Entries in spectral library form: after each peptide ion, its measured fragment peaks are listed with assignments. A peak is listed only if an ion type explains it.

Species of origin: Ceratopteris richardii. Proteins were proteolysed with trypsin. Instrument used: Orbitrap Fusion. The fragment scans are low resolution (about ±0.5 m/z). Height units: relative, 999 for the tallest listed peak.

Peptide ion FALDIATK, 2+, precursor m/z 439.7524
191.14 163 a2
219.14 199 b2
248.08 28 y2
319.29 32 y3
430.39 999 parent-H2O²⁺
547.24 108 y5
660.33 677 y6
661.36 262 y6 13C
731.38 83 y7
Assignment confidence: 0.99

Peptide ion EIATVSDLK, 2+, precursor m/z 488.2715
260.16 44 y2
397.03 265 b4-H2O
398.07 37 b4-H2O 13C
462.09 432 y4
463.03 112 y4 13C
479.29 999 parent-H2O²⁺
496.07 78 b5-H2O
561.13 281 y5
562.13 99 y5 13C
662.16 119 y6
733.18 137 y7
734.17 58 y7 13C
Assignment confidence: 0.99